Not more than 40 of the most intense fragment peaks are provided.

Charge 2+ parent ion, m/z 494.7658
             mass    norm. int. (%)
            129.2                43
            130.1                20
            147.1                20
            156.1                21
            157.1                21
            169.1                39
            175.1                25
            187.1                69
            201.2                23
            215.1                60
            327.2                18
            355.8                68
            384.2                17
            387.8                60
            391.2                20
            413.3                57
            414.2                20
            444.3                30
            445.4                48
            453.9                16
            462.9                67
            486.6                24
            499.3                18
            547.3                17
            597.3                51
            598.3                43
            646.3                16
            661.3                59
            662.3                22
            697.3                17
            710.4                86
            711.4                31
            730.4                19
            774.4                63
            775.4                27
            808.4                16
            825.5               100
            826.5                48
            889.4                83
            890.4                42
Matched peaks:
y1: 147.1
a2: 187.1
b2: 215.1
y6²⁺: 387.8
y3: 391.2
y7²⁺: 445.4
y4: 547.3
y5: 661.3
y5 M+1: 662.3
y6: 774.4
y6 M+1: 775.4
y7: 889.4
y7 M+1: 890.4
Possible peptides:
1. VDLNRPM[+15.9949]K (99%)
Modified residues: oxidation on M7 | Monoisotopic mass: 987.5172 Da | Intensity explained: 38% | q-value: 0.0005 | Neutral mass: 987.517 Da

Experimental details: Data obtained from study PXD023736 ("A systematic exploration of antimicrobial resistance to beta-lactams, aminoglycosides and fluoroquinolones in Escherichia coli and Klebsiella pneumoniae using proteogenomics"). Organism: Escherichia coli. Experimental condition: material: cell pellet; medium: Mueller-Hinton II broth; time: overnight culture. Proteins were digested with trypsin. Fragmentation by HCD; spectra measured on Orbitrap Fusion Lumos. The fragment scans are low resolution (about ±0.5 m/z).